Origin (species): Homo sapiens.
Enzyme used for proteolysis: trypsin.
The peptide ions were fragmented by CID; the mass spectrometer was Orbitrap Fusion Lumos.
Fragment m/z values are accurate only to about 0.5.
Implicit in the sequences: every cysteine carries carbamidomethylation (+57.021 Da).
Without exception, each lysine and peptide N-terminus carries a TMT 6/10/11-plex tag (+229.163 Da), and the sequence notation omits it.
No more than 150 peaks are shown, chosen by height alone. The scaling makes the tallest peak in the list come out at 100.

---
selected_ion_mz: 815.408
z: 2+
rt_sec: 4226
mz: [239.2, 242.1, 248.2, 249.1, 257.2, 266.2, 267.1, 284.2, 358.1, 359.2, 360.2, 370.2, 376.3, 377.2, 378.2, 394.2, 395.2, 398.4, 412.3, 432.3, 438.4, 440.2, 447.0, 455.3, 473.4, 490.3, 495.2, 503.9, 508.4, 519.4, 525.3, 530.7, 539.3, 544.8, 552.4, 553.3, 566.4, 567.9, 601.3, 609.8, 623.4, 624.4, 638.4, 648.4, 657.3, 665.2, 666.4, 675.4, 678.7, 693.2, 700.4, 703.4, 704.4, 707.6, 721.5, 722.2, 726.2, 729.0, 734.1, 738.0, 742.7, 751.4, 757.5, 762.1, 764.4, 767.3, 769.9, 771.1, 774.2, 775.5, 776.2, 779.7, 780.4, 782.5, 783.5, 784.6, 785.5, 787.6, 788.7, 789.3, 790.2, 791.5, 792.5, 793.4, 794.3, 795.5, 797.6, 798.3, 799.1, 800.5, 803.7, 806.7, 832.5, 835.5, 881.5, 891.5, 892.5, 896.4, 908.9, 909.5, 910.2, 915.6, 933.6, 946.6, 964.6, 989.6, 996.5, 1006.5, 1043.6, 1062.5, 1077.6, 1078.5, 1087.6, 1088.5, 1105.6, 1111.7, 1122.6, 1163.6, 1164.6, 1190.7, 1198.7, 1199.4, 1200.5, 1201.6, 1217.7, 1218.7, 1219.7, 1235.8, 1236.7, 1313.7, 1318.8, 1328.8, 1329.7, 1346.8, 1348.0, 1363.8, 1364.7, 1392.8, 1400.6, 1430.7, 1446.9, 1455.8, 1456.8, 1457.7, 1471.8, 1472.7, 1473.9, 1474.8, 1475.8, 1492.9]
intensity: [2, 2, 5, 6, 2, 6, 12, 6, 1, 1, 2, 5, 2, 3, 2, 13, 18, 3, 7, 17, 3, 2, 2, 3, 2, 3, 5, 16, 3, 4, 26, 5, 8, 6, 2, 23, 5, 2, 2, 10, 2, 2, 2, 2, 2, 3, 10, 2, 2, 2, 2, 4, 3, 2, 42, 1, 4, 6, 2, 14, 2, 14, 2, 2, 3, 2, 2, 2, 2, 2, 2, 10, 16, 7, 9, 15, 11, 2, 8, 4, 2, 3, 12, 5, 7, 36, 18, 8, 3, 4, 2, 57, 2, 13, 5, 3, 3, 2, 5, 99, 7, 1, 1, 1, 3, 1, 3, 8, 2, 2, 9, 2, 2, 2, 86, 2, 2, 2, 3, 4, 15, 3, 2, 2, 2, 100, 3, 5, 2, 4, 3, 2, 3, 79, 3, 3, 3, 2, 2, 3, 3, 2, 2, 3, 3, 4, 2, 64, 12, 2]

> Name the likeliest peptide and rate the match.
* SDSFENPVLQQH (high, 99%)

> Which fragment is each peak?
- y2 +QH, 284.2
- y3 +Q, 412.3
- y4 +L, 525.3
- y5 +V, 624.4
- y6 +P, 721.5
- y7 +N, 835.5
- y8 +E, 964.6
- y10 +SF, 1198.7
- y11 +D, 1313.7
- b2 +SD, 432.3
- b3 +S, 519.4
- b4 +F, 666.4
- b5 +E, 795.5
- b6 +N, 909.5
- b7 +P, 1006.5
- b8 +V, 1105.6
- b9 +L, 1218.7
- b10 +Q, 1346.8
- b11 +Q, 1474.8
- y2-H2O, 266.2
- y2-NH3, 267.1
- y3-H2O, 394.2
- y3-NH3, 395.2
- y4-NH3, 508.4
- y6-H2O, 703.4
- b6-H2O, 891.5
- b6-NH3, 892.5
- b9-NH3, 1201.6
- b10-NH3, 1329.7
- b11-NH3, 1457.7
- a6, 881.5
- a8, 1077.6
- a9, 1190.7
- a10, 1318.8
- a11, 1446.9
- p-H2O++, 806.7
- b9 13C, 1219.7
- b11 13C, 1475.8